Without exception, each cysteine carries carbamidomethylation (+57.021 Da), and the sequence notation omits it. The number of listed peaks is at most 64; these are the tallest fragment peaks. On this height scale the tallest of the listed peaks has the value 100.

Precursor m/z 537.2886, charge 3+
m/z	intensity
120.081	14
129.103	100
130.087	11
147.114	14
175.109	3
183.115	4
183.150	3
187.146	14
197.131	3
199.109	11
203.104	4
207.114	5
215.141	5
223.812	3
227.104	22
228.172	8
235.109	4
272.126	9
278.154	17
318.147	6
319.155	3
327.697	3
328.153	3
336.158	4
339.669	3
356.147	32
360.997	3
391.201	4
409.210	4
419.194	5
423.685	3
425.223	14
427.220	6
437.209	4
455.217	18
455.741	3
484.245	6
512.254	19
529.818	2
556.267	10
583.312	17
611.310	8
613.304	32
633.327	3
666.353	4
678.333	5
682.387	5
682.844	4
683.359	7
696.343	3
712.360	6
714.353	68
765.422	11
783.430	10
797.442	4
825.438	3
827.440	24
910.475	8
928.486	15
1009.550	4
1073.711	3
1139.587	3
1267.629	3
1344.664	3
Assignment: VKPEEVTLTTSFMK
Chance of being right: 0.99
PTMs: none
Chemical formula: C72H120N16O23S
Calculated monoisotopic mass: 1608.8433 Da
Matched intensity: 84%
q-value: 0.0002
Observed mass: 1608.844 Da
Residues whose order the peaks leave open: V1-K2, P3-E5
Fragment annotation: imm F (120.081); y1-H2O (129.103); y1-NH3 (130.087); y1 (147.114); int(TT-CO) (175.109); int(TL-CO) (187.146); int(TL-H2O) (197.131); int(PE-CO) (199.109); int(TT) (203.104); int(SF-CO) (207.114); int(TL) (215.141); int(PE) (227.104); b2 (228.172); int(SF) (235.109); y2 (278.154); int(TSF-H2O) (318.147); int(TSF) (336.158); int(PEE) (356.147); y3 (425.223); int(TTSF) (437.209); int(PEEV) (455.217); y8-H2O++ (455.741); int(KPEE) (484.245); y4 (512.254); int(PEEVT) (556.267); b5 (583.312); y5 (613.304); b6 (682.387); y12-H2O++ (682.844); y6-H2O (696.343); y6 (714.353); b7-H2O (765.422); b7 (783.430); y7 (827.440); y8-H2O (910.475); y8 (928.486); y9-H2O (1009.550); y11-H2O (1267.629)

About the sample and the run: Sample organism: Trichoplusia ni. Recorded for this sample: strain: High Five cells; material: purified recombinant human UBR4/KCMF1/CALM1 complex with copurified insect proteins; extract: HisTrap affinity and size-exclusion purification. Enzyme used for proteolysis: trypsin. The measurements used Orbitrap Exploris 480 as the mass spectrometer and HCD for fragmentation.